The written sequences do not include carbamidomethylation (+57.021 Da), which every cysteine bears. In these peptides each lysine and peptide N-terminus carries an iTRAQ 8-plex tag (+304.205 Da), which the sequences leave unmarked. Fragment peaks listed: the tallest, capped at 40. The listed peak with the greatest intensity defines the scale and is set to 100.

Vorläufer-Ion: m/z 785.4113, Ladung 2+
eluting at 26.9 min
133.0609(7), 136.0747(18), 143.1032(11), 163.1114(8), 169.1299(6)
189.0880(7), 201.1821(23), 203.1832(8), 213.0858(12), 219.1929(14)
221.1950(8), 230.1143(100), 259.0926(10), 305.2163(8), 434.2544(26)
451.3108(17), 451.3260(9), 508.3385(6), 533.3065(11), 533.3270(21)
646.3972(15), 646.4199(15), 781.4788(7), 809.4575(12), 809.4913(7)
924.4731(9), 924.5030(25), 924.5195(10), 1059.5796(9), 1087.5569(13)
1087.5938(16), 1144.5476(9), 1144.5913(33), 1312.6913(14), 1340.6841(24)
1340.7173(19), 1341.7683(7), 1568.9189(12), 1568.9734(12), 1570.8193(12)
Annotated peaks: y1 133.06, imm Y 136.07, y2-NH3 213.09, y2 230.11, b1 434.25, b2 533.33, b3 646.40, a4 781.48, b4 809.46, b5 924.50, b6 1087.56, b7 1144.59, b9 1340.72
Best hit: EVIYDYGPVPN (near certain, 99%)
PTMs: only the fixed ones; Formula: C66[13C]7H108N15[15N]O22; Monoisotopic mass: 1568.8029 Da; Bonds covered: 9 of 10; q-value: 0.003; Measured neutral mass: 1568.808 Da; Cleavage: one end was not made by the enzyme; Residues the ladder does not order: P8-V9

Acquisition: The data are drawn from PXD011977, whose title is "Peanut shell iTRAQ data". The sample is from Arachis hypogaea. Sample details: run type: fraction series; material: shell; extract: high-pH reversed-phase peptide fraction; itraq channels: mixed treatment conditions. Enzymatic digestion was performed using trypsin. Instrument: TripleTOF 5600.